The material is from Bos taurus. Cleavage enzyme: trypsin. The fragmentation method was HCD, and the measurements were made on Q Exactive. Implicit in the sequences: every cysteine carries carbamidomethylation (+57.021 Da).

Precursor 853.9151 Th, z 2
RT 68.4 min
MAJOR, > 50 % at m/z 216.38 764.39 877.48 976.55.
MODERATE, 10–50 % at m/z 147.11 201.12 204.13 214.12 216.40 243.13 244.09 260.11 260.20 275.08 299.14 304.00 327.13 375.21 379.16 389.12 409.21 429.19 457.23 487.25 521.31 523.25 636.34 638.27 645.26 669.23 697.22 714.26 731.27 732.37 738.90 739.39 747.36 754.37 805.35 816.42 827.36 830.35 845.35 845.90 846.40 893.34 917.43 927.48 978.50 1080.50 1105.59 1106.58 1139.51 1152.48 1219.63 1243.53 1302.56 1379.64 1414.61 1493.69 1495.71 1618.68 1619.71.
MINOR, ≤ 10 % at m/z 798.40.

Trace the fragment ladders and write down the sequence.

A precursor at m/z 853.9151 with charge 2+ means a neutral mass of 1705.816 Da.

y ladder as read from the C-terminus, with water plus a proton (19.018) as the base:
y1 147.11: +128.09 = K
y2 260.20: +113.09 = L/I
y4 521.31: +261.11 = a gap (could be F + N, in either order)
y5 636.34: +115.03 = D
y6 764.39: +128.05 = Q
y7 877.48: +113.09 = L/I
y8 976.55: +99.07 = V
y9 1105.59: +129.04 = E
y10 1219.63: +114.04 = N
y11 1379.64: +160.01 = C(+57.02)
y12 1493.69: +114.05 = N
Delta (MH+ - last y): 213.13 = a gap (could be G + R, in either order)

b series | from N-terminus | start H+ (1.007):
b2 214.12: +213.11 = a gap (could be G + R, or N + V, in either order)
b ion 731.27: +517.15 = a stretch that the mass alone does not identify
b ion 830.35: +99.08 = V

Together the steps give <213.11>NCNEVLQD<261.11>LK, with each open stretch written as its mass. L is written for L/I.

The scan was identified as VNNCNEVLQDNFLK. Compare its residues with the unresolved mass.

213.11 = VN (calculated 213.111)
261.11 = NF (calculated 261.111)
Peptide mass: 1705.809 Da (calculated).

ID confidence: 0.99
Fragment ions:
m/z 147.11: y1
m/z 214.12: b2
m/z 260.20: y2
m/z 389.12: int NNC
m/z 521.31: y4
m/z 636.34: y5
m/z 714.26: b6-17
m/z 731.27: b6
m/z 747.36: y12^2+
m/z 764.39: y6
m/z 830.35: b7
m/z 877.48: y7
m/z 976.55: y8
m/z 1105.59: y9
m/z 1219.63: y10
m/z 1379.64: y11
m/z 1493.69: y12